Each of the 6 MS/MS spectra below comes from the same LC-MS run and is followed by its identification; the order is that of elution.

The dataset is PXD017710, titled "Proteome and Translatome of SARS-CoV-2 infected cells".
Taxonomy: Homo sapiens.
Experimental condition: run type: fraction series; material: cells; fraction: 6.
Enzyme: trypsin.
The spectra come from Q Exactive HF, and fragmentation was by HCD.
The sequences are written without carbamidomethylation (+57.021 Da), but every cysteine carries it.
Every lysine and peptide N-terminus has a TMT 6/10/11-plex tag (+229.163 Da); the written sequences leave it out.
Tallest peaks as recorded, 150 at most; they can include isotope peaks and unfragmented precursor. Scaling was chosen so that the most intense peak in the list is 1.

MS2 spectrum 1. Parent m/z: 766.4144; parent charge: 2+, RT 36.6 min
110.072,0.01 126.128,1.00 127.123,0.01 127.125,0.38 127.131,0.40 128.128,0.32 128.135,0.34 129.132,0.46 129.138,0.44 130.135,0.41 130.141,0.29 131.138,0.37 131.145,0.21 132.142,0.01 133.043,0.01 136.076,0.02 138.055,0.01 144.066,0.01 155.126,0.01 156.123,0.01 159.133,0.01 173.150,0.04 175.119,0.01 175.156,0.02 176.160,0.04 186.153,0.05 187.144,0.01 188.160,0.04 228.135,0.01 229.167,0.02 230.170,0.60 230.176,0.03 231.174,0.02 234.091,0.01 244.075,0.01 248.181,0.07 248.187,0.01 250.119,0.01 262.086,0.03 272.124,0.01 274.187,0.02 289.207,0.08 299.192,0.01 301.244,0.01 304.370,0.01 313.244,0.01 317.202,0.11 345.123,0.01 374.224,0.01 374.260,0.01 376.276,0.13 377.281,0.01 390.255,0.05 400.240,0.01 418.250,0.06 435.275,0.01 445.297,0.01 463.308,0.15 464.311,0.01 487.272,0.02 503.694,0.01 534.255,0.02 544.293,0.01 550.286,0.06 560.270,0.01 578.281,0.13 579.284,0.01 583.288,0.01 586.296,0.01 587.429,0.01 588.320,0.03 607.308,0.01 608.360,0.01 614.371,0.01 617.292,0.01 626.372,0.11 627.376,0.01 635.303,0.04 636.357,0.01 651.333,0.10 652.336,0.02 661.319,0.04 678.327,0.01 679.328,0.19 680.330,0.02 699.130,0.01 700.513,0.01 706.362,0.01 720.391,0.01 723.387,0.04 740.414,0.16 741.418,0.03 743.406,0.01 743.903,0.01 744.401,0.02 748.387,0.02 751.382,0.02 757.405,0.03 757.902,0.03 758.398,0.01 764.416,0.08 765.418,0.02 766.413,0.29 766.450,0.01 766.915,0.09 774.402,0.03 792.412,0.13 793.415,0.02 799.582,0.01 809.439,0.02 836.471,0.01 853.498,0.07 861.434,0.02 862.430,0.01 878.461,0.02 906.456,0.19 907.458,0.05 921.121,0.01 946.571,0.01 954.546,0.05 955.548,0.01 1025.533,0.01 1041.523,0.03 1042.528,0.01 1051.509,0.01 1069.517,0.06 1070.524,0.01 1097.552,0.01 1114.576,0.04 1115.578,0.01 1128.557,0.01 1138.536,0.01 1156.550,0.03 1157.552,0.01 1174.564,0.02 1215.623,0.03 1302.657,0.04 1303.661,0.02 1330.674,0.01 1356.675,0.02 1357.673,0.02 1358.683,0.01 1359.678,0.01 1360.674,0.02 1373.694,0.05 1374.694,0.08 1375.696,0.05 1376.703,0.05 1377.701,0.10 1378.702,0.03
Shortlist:
1. STCTINYSK [high]
Annotated peaks:
mz,ion
126.128,reporter ion
127.123,reporter ion
127.125,reporter ion
127.131,reporter ion
128.128,reporter ion
128.135,reporter ion
129.132,reporter ion
129.138,reporter ion
130.135,reporter ion
130.141,reporter ion
131.138,reporter ion
131.145,reporter ion
132.142,reporter ion iso1
133.043,immonium C(cam)
136.076,immonium Y
228.135,internal IN
230.170,cleaved tag
231.174,cleaved tag iso1
234.091,internal TC-CO
244.075,internal TC-H2O
262.086,internal TC
289.207,a1
317.202,b1
376.276,y1
377.281,y1 iso1
390.255,a2
400.240,b2-H2O
418.250,b2
445.297,y2-H2O
463.308,y2
464.311,y2 iso1
550.286,a3
560.270,b3-H2O
578.281,b3
579.284,b3 iso1
608.360,y3-H2O
626.372,y3
627.376,y3 iso1
651.333,a4
652.336,a4 iso1
661.319,b4-H2O
679.328,b4
680.330,b4 iso1
723.387,y4-NH3
740.414,y4
741.418,y4 iso1
757.405,prec-H2O(2+)
757.902,prec-H2O(2+) iso1
758.398,prec-H2O(2+) iso2
764.416,a5
765.418,a5 iso1
766.413,prec(2+)
766.915,prec(2+) iso1
774.402,b5-H2O
792.412,b5
793.415,b5 iso1
836.471,y5-NH3
853.498,y5
878.461,a6
906.456,b6
907.458,b6 iso1
954.546,y6
955.548,y6 iso1
1041.523,a7
1042.528,a7 iso1
1051.509,b7-H2O
1069.517,b7
1070.524,b7 iso1
1097.552,y7-NH3
1114.576,y7
1115.578,y7 iso1
1128.557,a8
1138.536,b8-H2O
1156.550,b8
1157.552,b8 iso1
1215.623,y8

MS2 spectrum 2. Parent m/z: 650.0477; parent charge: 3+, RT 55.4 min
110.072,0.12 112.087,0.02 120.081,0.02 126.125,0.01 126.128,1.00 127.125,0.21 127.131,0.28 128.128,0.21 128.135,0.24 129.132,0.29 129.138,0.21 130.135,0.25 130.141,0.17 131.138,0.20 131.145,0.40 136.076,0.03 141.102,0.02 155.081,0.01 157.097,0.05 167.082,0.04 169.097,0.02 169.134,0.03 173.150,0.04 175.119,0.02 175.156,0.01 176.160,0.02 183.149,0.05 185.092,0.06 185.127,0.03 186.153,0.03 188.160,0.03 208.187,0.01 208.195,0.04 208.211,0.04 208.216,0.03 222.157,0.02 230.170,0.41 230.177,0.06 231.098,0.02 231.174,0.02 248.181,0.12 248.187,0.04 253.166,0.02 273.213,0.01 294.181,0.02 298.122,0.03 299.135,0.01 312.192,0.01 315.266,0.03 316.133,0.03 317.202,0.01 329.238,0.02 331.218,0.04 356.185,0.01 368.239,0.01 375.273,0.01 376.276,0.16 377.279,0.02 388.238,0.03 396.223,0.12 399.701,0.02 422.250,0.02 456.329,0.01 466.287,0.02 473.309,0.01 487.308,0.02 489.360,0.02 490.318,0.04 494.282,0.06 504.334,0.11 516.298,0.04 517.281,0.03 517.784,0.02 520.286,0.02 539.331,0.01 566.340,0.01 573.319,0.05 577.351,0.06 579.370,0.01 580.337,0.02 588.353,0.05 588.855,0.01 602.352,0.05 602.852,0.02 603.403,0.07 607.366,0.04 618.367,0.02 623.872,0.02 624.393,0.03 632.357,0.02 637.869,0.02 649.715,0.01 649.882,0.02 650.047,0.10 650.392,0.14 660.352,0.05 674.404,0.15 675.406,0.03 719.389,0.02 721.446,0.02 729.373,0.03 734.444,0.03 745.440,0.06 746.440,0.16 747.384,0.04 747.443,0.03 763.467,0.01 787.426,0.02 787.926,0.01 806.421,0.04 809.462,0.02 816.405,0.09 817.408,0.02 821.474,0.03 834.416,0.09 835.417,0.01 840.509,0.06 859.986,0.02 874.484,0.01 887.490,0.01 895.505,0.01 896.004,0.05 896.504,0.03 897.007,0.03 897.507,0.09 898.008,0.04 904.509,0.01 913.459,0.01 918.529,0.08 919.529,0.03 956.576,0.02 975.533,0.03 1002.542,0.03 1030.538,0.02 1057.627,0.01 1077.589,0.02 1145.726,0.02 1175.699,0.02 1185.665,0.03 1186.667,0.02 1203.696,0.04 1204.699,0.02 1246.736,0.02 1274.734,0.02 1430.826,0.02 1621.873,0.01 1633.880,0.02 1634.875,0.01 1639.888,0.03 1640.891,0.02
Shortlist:
1. TYLRPITEAPSNK [high]
Annotated peaks:
mz,ion
112.087,immonium R-NH3
126.125,reporter ion
126.128,reporter ion
127.125,reporter ion
127.131,reporter ion
128.128,reporter ion
128.135,reporter ion
129.132,reporter ion
129.138,reporter ion
130.135,reporter ion
130.141,reporter ion
131.138,reporter ion
131.145,reporter ion
136.076,immonium Y
230.170,cleaved tag
231.174,cleaved tag iso1
294.181,internal PIT-H2O
299.135,internal PSN
312.192,internal PIT
331.218,b1
376.276,y1
377.279,y1 iso1
422.250,b5-NH3(2+)
466.287,a2
487.308,b6(2+)
490.318,y2
494.282,b2
577.351,y3
579.370,a3
602.352,b8(2+)
602.852,b8(2+) iso1
607.366,b3
637.869,b9(2+)
650.047,prec(3+)
674.404,y4
675.406,y4 iso1
745.440,y5
746.440,b4-NH3
747.443,b4-NH3 iso1
763.467,b4
809.462,y12(2+)
874.484,y6
956.576,b6-NH3
975.533,y7
1057.627,b7-NH3
1175.699,a8
1185.665,y9
1186.667,y9 iso1
1203.696,b8
1204.699,b8 iso1
1246.736,a9
1274.734,b9
Another precursor seems to contribute: SAQGSSSPVPSMVQK [z=3] - b2 388.238, y2 504.334, b3 516.298, b4 573.319, y3 603.403, b5 660.352, y4 734.444, b6 747.384, y5 821.474, b7 834.416, y6 918.529, b9 1030.538

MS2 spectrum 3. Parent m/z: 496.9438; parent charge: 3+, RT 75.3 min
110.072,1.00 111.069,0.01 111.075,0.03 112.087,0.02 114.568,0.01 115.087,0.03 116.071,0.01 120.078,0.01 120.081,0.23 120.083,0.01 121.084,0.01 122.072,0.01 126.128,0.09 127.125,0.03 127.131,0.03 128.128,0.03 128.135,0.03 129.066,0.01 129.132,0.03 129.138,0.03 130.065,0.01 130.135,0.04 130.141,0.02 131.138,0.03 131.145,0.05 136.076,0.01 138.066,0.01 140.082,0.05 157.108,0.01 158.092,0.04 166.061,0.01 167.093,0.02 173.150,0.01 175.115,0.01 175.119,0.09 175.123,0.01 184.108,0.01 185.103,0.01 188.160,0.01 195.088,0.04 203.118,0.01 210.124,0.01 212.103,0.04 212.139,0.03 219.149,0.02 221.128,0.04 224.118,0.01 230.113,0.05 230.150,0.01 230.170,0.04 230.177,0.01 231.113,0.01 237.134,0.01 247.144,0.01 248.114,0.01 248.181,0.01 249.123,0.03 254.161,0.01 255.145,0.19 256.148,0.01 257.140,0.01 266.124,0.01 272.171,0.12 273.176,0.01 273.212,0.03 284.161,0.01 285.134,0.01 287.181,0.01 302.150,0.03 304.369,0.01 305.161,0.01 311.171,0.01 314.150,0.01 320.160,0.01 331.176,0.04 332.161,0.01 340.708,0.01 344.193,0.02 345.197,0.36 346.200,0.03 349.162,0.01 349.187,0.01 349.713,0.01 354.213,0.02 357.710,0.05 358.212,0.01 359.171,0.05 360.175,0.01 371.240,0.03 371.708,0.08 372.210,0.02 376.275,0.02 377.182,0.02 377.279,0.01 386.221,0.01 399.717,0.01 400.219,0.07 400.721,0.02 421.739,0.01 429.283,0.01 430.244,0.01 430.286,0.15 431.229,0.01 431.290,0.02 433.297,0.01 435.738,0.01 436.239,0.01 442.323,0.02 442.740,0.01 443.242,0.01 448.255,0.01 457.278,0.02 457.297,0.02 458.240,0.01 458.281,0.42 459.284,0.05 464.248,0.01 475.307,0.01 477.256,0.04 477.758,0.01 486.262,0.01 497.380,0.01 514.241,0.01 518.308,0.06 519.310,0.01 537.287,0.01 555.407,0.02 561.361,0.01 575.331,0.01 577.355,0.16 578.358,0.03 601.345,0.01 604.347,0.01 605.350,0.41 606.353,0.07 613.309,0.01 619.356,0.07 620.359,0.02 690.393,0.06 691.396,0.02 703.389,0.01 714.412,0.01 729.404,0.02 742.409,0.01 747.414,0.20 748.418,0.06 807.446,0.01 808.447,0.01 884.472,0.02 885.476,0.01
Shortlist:
1. DLFHGATFVPR [high]
Annotated peaks:
mz,ion
110.072,immonium H
111.075,immonium H iso1
112.087,immonium R-NH3
120.081,immonium F
121.084,immonium F iso1
126.128,reporter ion
127.125,reporter ion
127.131,reporter ion
128.128,reporter ion
128.135,reporter ion
129.066,internal GA
129.132,reporter ion
129.138,reporter ion
130.135,reporter ion
130.141,reporter ion
131.138,reporter ion
131.145,reporter ion
157.108,y1-H2O
158.092,y1-NH3
167.093,internal HG-CO
175.119,y1
195.088,internal HG
212.103,internal GAT-H2O
219.149,internal FV-CO
221.128,internal TF-CO
230.113,internal GAT
230.170,cleaved tag
231.113,internal TF-H2O
247.144,internal FV
249.123,internal TF
254.161,y2-H2O
255.145,y2-NH3
256.148,y2-NH3 iso1
257.140,internal FH-CO
266.124,internal HGA
272.171,y2
273.176,y2 iso1
285.134,internal FH
302.150,internal ATF-H2O
320.160,internal ATF
345.197,b1
346.200,b1 iso1
354.213,y3-NH3
371.240,y3
371.708,b4(2+)
372.210,b4(2+) iso1
377.182,internal GATF
400.219,b5(2+)
400.721,b5(2+) iso1
430.286,a2
431.290,a2 iso1
435.738,b6(2+)
436.239,b6(2+) iso1
442.740,y8(2+)
443.242,y8(2+) iso1
458.281,b2
459.284,b2 iso1
477.256,b7-H2O(2+)
477.758,b7-H2O(2+) iso1
486.262,b7(2+)
518.308,y4
519.310,y4 iso1
577.355,a3
578.358,a3 iso1
601.345,y5-H2O
605.350,b3
606.353,b3 iso1
619.356,y5
620.359,y5 iso1
690.393,y6
691.396,y6 iso1
714.412,a4
729.404,y7-H2O
742.409,b4
747.414,y7
748.418,y7 iso1
884.472,y8
885.476,y8 iso1

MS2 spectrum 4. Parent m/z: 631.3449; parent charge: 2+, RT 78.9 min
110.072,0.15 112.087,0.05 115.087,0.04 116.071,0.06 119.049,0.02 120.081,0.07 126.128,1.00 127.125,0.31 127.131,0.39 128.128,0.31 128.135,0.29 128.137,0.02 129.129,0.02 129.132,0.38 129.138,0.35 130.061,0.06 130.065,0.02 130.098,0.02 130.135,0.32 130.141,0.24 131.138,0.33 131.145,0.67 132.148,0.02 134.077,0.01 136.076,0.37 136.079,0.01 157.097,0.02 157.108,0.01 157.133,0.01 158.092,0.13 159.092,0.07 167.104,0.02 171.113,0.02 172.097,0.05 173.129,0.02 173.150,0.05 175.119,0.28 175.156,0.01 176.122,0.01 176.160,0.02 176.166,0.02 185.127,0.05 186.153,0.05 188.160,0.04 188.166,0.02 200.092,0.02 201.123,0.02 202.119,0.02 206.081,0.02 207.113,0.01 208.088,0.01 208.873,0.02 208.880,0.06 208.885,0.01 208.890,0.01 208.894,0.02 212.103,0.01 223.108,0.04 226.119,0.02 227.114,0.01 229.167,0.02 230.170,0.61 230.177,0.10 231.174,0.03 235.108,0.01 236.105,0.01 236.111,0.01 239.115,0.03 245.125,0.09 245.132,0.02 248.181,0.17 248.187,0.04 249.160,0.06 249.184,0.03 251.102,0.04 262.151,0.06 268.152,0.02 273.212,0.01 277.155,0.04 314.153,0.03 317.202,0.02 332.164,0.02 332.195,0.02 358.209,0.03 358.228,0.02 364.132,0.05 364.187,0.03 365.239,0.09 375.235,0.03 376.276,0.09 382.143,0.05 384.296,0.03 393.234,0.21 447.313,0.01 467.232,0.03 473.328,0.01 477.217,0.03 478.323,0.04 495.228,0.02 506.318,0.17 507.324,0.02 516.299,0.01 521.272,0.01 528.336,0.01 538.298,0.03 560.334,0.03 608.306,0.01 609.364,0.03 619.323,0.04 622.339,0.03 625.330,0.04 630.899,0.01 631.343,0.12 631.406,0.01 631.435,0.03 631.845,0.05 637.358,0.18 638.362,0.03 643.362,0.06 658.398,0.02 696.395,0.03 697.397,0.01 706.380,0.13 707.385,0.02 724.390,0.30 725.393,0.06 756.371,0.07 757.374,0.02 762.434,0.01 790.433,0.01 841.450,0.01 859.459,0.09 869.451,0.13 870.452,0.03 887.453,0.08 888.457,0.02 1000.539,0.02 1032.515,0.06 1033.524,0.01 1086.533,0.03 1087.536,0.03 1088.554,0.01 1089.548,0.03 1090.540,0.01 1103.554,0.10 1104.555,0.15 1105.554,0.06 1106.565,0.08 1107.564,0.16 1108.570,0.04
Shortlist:
1. YIMSYISR [high]
Annotated peaks:
mz,ion
112.087,immonium R-NH3
126.128,reporter ion
127.125,reporter ion
127.131,reporter ion
128.128,reporter ion
128.135,reporter ion
128.137,reporter ion
129.129,reporter ion
129.132,reporter ion
129.138,reporter ion
130.135,reporter ion
130.141,reporter ion
131.138,reporter ion
131.145,reporter ion
132.148,reporter ion iso1
136.076,immonium Y
157.108,y1-H2O
158.092,y1-NH3
173.129,internal IS-CO
175.119,y1
176.122,y1 iso1
201.123,internal IS
223.108,internal SY-CO
230.170,cleaved tag
231.174,cleaved tag iso1
245.125,y2-NH3
245.132,internal IM
249.160,internal YI-CO
251.102,internal SY
262.151,y2
277.155,internal YI
314.153,internal IMS-H2O
332.164,internal IMS
358.209,y3-NH3
364.132,internal MSY-H2O
364.187,internal SYI
365.239,a1
375.235,y3
382.143,internal MSY
393.234,b1
478.323,a2
495.228,internal IMSY
506.318,b2
507.324,b2 iso1
521.272,y4-NH3
538.298,y4
608.306,y5-NH3
609.364,a3
622.339,prec-H2O(2+)
625.330,y5
631.343,prec(2+)
631.845,prec(2+) iso1
637.358,b3
638.362,b3 iso1
696.395,a4
697.397,a4 iso1
706.380,b4-H2O
707.385,b4-H2O iso1
724.390,b4
725.393,b4 iso1
756.371,y6
757.374,y6 iso1
859.459,a5
869.451,y7
870.452,y7 iso1
887.453,b5
888.457,b5 iso1
1000.539,b6

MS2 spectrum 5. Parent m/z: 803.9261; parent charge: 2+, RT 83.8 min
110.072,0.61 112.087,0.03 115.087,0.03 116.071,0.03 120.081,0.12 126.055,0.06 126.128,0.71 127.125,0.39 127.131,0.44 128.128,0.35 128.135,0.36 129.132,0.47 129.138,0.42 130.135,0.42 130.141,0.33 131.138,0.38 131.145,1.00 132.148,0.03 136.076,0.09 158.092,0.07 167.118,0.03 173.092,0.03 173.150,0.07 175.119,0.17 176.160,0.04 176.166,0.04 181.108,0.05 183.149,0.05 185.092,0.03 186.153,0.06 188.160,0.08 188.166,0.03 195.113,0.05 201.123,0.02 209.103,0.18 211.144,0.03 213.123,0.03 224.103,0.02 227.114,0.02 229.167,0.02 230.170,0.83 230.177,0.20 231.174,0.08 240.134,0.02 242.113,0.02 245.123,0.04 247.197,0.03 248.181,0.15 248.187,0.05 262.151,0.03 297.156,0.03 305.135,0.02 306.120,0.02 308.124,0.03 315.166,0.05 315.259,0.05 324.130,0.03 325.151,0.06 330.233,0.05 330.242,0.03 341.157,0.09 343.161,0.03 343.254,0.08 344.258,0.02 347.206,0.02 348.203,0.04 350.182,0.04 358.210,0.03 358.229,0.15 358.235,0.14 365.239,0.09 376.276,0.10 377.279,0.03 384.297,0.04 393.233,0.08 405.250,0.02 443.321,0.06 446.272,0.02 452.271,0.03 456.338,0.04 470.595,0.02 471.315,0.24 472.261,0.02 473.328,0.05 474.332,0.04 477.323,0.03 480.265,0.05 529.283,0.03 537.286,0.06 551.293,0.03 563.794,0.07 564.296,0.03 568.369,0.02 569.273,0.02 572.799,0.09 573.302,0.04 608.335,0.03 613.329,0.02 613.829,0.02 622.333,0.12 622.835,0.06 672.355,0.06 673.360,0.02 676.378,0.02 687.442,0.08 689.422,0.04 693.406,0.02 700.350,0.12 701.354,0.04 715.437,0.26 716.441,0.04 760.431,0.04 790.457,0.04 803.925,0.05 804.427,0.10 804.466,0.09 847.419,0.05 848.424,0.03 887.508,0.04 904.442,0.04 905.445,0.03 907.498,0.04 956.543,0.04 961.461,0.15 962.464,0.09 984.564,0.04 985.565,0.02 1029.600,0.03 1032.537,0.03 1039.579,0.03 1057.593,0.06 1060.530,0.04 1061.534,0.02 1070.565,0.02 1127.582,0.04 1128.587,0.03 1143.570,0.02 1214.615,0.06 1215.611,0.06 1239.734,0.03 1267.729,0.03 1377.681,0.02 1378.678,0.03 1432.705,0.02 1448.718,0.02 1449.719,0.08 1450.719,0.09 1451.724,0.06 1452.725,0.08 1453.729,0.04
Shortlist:
1. YSGYFGGVTALSR [high]
Annotated peaks:
mz,ion
112.087,immonium R-NH3
120.081,immonium F
126.128,reporter ion
127.125,reporter ion
127.131,reporter ion
128.128,reporter ion
128.135,reporter ion
129.132,reporter ion
129.138,reporter ion
130.135,reporter ion
130.141,reporter ion
131.138,reporter ion
131.145,reporter ion
132.148,reporter ion iso1
136.076,immonium Y
158.092,y1-NH3
175.119,y1
230.170,cleaved tag
231.174,cleaved tag iso1
245.123,y2-NH3
262.151,y2
358.210,y3-NH3
365.239,a1
393.233,b1
446.272,y4
452.271,a2
480.265,b2
537.286,b3
672.355,a4
673.360,a4 iso1
700.350,b4
701.354,b4 iso1
760.431,y8
803.925,prec(2+)
804.427,prec(2+) iso1
847.419,b5
848.424,b5 iso1
904.442,b6
905.445,b6 iso1
907.498,y9
961.461,b7
962.464,b7 iso1
1032.537,a8
1060.530,b8
1061.534,b8 iso1
1070.565,y10
1127.582,y11
1128.587,y11 iso1
1143.570,b9-H2O
1214.615,y12
1215.611,y12 iso1

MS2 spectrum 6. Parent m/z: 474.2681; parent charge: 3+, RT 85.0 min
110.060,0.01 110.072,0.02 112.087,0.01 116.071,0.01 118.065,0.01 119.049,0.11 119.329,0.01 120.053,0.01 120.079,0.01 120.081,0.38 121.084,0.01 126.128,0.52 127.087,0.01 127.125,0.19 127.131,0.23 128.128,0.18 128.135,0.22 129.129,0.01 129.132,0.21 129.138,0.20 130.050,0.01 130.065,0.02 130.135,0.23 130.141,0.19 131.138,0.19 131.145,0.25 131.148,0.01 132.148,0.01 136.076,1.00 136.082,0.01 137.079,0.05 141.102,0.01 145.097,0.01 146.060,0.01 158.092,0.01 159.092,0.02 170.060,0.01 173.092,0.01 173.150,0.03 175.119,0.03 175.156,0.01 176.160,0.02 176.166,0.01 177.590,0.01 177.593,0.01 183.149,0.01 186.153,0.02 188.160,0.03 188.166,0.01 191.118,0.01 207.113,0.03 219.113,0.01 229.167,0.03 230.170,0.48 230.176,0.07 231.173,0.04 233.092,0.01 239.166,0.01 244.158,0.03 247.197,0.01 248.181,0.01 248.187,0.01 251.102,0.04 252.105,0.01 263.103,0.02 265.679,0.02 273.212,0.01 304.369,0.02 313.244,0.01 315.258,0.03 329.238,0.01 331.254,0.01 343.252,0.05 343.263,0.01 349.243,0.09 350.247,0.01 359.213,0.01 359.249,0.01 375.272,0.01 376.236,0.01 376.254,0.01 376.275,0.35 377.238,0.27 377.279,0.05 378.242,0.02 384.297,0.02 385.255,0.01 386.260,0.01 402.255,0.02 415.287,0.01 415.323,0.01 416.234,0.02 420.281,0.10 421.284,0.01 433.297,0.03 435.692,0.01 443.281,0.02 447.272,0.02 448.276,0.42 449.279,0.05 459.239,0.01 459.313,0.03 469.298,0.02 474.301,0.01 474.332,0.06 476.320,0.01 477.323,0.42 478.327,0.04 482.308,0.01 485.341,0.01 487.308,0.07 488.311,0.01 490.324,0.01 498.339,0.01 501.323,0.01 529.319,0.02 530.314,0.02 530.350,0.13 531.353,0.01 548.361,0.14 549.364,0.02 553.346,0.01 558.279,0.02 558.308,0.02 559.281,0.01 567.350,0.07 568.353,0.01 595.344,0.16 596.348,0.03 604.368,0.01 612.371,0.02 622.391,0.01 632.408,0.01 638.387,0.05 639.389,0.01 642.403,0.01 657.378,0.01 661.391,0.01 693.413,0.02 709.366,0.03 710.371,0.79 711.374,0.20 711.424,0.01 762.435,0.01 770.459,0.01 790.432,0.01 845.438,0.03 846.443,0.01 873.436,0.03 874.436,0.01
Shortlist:
1. FAFDYATK [high]
Annotated peaks:
mz,ion
120.081,immonium F
121.084,immonium F iso1
126.128,reporter ion
127.125,reporter ion
127.131,reporter ion
128.128,reporter ion
128.135,reporter ion
129.129,reporter ion
129.132,reporter ion
129.138,reporter ion
130.135,reporter ion
130.141,reporter ion
131.138,reporter ion
131.145,reporter ion
131.148,reporter ion
132.148,reporter ion iso1
136.076,immonium Y
137.079,immonium Y iso1
145.097,internal AT-CO
173.092,internal AT
191.118,internal AF-CO
219.113,internal AF
230.170,cleaved tag
231.173,cleaved tag iso1
239.166,y2(2+)
263.103,internal FD
265.679,y3-H2O(2+)
349.243,a1
350.247,a1 iso1
359.249,y1-NH3
376.275,y1
377.238,b1
377.279,y1 iso1
378.242,b1 iso1
420.281,a2
421.284,a2 iso1
448.276,b2
449.279,b2 iso1
459.313,y2-H2O
477.323,y2
478.327,y2 iso1
530.350,y3-H2O
531.353,y3-H2O iso1
548.361,y3
549.364,y3 iso1
567.350,a3
568.353,a3 iso1
595.344,b3
596.348,b3 iso1
693.413,y4-H2O
710.371,b4
711.374,b4 iso1
711.424,y4
845.438,a5
846.443,a5 iso1
873.436,b5
874.436,b5 iso1